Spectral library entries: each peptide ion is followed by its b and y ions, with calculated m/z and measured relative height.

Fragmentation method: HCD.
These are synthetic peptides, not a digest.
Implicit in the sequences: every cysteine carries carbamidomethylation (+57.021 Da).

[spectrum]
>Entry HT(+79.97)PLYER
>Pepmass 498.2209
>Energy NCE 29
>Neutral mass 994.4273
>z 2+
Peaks
175.12|12 = y1;
304.16|3 = y2;
319.08|32 = b2;
467.22|5 = y3;
529.22|2 = b4;
580.31|4 = y4;
677.36|100 = y5;
858.38|2 = y6

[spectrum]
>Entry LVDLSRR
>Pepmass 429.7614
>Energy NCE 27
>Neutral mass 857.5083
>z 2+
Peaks
175.12|32 = y1;
213.16|24 = b2;
266.17|100 = y4 2+;
323.69|21 = y5 2+;
328.19|13 = b3;
331.22|2 = y2;
373.22|26 = y6 2+;
418.25|10 = y3;
441.27|1 = b4;
531.34|6 = y4;
646.36|32 = y5;
684.40|15 = b6;
745.43|5 = y6

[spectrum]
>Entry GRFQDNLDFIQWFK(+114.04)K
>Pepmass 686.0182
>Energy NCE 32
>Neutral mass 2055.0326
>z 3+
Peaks
147.11|10 = y1;
214.13|3 = b2;
359.67|4 = b6 2+;
361.20|2 = b3;
389.25|32 = y2;
416.21|7 = b7 2+;
425.73|2 = y5 2+;
473.72|11 = b8 2+;
489.26|9 = b4;
536.32|41 = y3;
547.26|5 = b9 2+;
603.80|2 = b10 2+;
604.28|18 = b5;
613.32|1 = y8 2+;
718.33|35 = b6;
722.40|53 = y4;
760.87|2 = b12 2+;
831.41|9 = b7;
850.46|37 = y5;
946.44|100 = b8;
963.54|16 = y6;
1093.51|57 = b9;
1110.61|8 = y7;
1206.59|14 = b10;
1225.64|9 = y8;
1334.65|7 = b11;
1667.80|1 = b13

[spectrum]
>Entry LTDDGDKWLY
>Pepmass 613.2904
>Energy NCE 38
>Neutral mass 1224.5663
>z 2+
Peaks
182.08|100 = y1;
215.14|60 = b2;
295.17|19 = y2;
330.17|5 = b3;
445.19|6 = b4;
481.24|3 = y3;
502.21|4 = b5;
609.34|14 = y4;
617.24|24 = b6;
745.34|20 = b7;
781.39|7 = y6;
896.41|12 = y7;
931.42|69 = b8;
1011.44|10 = y8;
1044.50|9 = b9;
1112.49|7 = y9

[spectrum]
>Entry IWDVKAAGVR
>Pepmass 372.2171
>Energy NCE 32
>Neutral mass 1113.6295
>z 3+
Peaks
175.12|17 = y1;
274.19|2 = y2;
300.17|4 = b2;
301.19|22 = y6 2+;
331.21|13 = y3;
350.73|11 = y7 2+;
402.25|34 = y4;
408.24|9 = y8 2+;
415.20|3 = b3;
473.28|100 = y5;
501.28|8 = y9 2+;
601.38|39 = y6;
700.45|16 = y7;
815.47|13 = y8

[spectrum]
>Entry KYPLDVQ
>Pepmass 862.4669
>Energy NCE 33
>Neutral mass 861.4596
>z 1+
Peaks
147.08|28 = y1;
246.14|10 = y2;
292.17|7 = b2;
361.17|8 = y3;
389.22|2 = b3;
474.26|2 = y4;
502.30|5 = b4;
571.31|100 = y5;
617.33|14 = b5;
716.40|10 = b6;
734.37|14 = y6

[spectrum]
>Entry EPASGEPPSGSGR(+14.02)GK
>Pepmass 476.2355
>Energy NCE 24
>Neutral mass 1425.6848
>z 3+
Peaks
227.10|1 = b2;
288.17|1 = y6 2+;
380.21|4 = y8 2+;
428.74|100 = y9 2+;
493.26|5 = y10 2+;
521.77|41 = y11 2+;
565.28|38 = y12 2+;
571.24|1 = b6;
575.33|2 = y6;
600.80|33 = y13 2+;
662.36|3 = y7;
759.41|4 = y8;
856.46|4 = y9

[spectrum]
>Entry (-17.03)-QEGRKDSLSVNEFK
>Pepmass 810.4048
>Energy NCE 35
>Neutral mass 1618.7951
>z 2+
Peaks
147.11|52 = y1;
241.08|3 = b2;
294.18|100 = y2;
298.10|2 = b3;
392.68|2 = b7 2+;
423.22|14 = y3;
449.22|1 = b8 2+;
454.20|13 = b4;
492.74|6 = b9 2+;
537.27|29 = y4;
542.28|6 = b10 2+;
582.30|9 = b5;
583.81|1 = y10 2+;
599.30|23 = b11 2+;
636.34|7 = y5;
663.82|28 = b12 2+;
690.37|4 = y12 2+;
697.33|42 = b6;
723.37|17 = y6;
737.35|7 = b13 2+;
784.36|10 = b7;
836.45|2 = y7;
897.44|15 = b8;
923.48|9 = y8;
984.47|21 = b9;
1038.51|6 = y9;
1083.54|20 = b10;
1166.61|3 = y10;
1197.59|25 = b11;
1326.63|38 = b12;
1473.70|7 = b13

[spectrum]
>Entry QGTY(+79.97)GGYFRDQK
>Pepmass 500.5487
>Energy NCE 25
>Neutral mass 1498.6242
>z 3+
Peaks
147.11|11 = y1;
186.09|3 = b2;
273.65|2 = y4 2+;
275.17|64 = y2;
347.19|6 = y5 2+;
390.20|3 = y3;
428.72|7 = y6 2+;
457.23|19 = y7 2+;
485.74|100 = y8 2+;
546.30|4 = y4;
555.72|1 = b9 2+;
607.26|70 = y9 2+;
613.24|27 = b10 2+;
644.21|3 = b6;
657.78|30 = y10 2+;
677.27|10 = b11 2+;
686.29|33 = y11 2+;
693.37|7 = y5;
970.47|2 = y8

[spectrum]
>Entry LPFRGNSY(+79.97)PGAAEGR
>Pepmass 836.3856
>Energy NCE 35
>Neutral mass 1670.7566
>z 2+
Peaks
175.12|34 = y1;
211.14|6 = b2;
232.14|100 = y2;
358.21|5 = b3;
361.18|17 = y3;
432.22|19 = y4;
503.26|7 = y5;
514.31|30 = b4;
585.26|5 = b10 2+;
657.33|62 = y7;
657.78|33 = y12 2+;
685.38|9 = b6;
731.32|41 = y13 2+;
772.41|9 = b7;
779.84|35 = y14 2+;
987.39|24 = y9;
1015.44|17 = b8;
1101.44|6 = y10;
1158.46|42 = y11;
1169.51|5 = b10;
1240.55|6 = b11;
1440.63|15 = b13

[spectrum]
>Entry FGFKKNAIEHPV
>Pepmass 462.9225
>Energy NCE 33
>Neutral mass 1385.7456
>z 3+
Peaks
205.10|11 = b2;
215.14|100 = y2;
352.20|7 = y3;
361.70|2 = b6 2+;
397.22|3 = b7 2+;
454.25|4 = y8 2+;
481.24|10 = y4;
518.30|11 = y9 2+;
586.81|20 = b10 2+;
591.84|7 = y10 2+;
594.32|6 = y5;
608.36|2 = b5;
620.35|28 = y11 2+;
665.36|7 = y6;
779.40|8 = y7;
793.44|3 = b7;
907.50|7 = y8;
1035.56|3 = b9

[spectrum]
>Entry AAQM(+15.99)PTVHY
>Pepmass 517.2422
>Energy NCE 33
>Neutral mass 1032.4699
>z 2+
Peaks
136.07|35 = imm(Y);
143.08|29 = b2;
182.08|42 = y1;
271.14|42 = b3;
308.66|16 = y5 2+;
319.14|90 = y2;
382.18|4 = y6 2+;
418.18|6 = b4;
418.21|12 = y3;
446.21|8 = y7 2+;
481.72|2 = y8 2+;
519.26|10 = y4;
616.31|100 = y5;
763.34|24 = y6;
852.40|2 = b8;
891.40|3 = y7